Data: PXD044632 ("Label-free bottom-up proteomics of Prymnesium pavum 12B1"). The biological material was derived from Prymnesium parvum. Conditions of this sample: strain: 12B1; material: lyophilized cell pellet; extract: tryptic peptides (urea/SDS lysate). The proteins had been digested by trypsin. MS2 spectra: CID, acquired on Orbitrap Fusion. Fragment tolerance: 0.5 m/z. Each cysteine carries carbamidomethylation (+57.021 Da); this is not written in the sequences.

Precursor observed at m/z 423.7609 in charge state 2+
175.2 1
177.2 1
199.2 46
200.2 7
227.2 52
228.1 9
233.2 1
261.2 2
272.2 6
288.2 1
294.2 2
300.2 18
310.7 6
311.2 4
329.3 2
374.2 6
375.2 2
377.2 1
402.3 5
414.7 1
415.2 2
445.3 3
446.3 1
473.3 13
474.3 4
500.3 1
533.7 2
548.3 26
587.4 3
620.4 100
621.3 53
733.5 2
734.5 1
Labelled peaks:
175.2	y1
402.3	y3
473.3	y4
620.4	y5
310.7	y5(2+)
733.5	y6
227.2	b2
374.2	b3
445.3	b4
199.2	a2
375.2	b3 isotope
446.3	b4 isotope
474.3	y4 isotope
621.3	y5 isotope
734.5	y6 isotope
Putative IDs:
* LLFANLR	99%
Molecular formula: C40H67N11O9
Bonds covered: 5 of 6
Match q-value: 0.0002
Precursor neutral mass: 845.507 Da
Stretches of unproven order: N5-L6